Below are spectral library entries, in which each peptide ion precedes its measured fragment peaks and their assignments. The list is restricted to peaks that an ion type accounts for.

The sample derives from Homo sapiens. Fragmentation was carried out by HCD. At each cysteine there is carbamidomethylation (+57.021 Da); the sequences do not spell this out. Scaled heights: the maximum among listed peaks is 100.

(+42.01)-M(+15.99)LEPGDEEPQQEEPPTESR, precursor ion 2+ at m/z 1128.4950
175.120 1 y(1)
190.055 29 b(1)
226.120 1 int PQ
243.135 14 int LE
262.153 12 y(2)
270.111 7 int PGD
275.143 2 a(2)
303.140 18 b(2)
354.179 4 int PQQ
368.186 1 b(3)-CH4SO
391.197 4 y(3)
399.153 11 int EPGD
432.182 6 b(3)
483.226 5 int EPQQ
528.198 30 int PGDEE
589.302 5 y(5)
612.269 15 int PQQEE
625.251 1 int PGDEEP
649.304 1 y(11)^2
649.808 1 y(11)^2 M+1
668.337 2 y(6)-H2O
669.327 3 y(6)-NH3
686.352 100 y(6)
815.396 13 y(7)
903.894 5 y(16)-H2O^2
912.904 43 y(16)^2
944.431 7 y(8)
1072.502 5 y(9)
1297.611 33 y(11)
1824.788 13 y(16)
Reliability: 99%

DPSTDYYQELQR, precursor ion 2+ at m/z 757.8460
112.087 3 imm R-NH3
136.076 36 imm Y
175.120 41 y(1)
185.093 62 a(2)
195.078 17 b(2)-H2O
213.088 37 b(2)
282.110 47 b(3)-H2O
286.152 8 y(2)-NH3
292.130 7 int YQ
300.121 24 b(3)
303.179 21 y(2)
383.159 25 b(4)-H2O
416.265 37 y(3)
498.186 18 b(5)-H2O
516.192 9 b(5)
545.309 44 y(4)
655.351 8 y(5)-H2O
656.340 21 y(5)-NH3
673.364 59 y(5)
836.430 100 y(6)
999.493 78 y(7)
1097.504 6 y(8)-NH3
1114.533 50 y(8)
1215.574 22 y(9)
1302.619 19 y(10)
Reliability: 99%

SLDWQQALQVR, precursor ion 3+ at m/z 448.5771
159.093 30 imm W
173.130 100 a(2)
175.120 34 y(1)
201.125 33 b(2)
274.120 44 int DW-CO
274.188 28 y(2)
302.116 14 int DW
316.152 16 b(3)
385.224 12 y(3)-NH3
402.247 85 y(3)
502.237 15 b(4)
515.334 87 y(4)
586.372 98 y(5)
714.431 53 y(6)
842.490 11 y(7)
Reliability: 99%

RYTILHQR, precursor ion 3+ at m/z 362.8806
110.072 41 imm H
112.088 2 imm R-NH3
136.077 6 imm Y
157.109 2 y(1)-H2O
175.120 25 y(1)
220.623 40 y(3)^2
251.152 2 int LH
266.127 2 int HQ
277.165 16 y(4)^2
285.168 2 y(2)-H2O
286.153 9 y(2)-NH3
303.179 46 y(2)
320.173 10 b(2)
356.875 2 precursor-H2O^3
357.205 6 precursor-NH3^3
393.228 6 a(3)
403.210 9 b(3)-H2O
421.221 58 b(3)
423.213 8 y(3)-NH3
440.238 100 y(3)
506.311 32 a(4)
516.297 2 b(4)-H2O
517.285 2 b(4)-NH3
534.307 67 b(4)
553.323 38 y(4)
619.395 15 a(5)
647.389 32 b(5)
666.411 2 y(5)
Reliability: 99%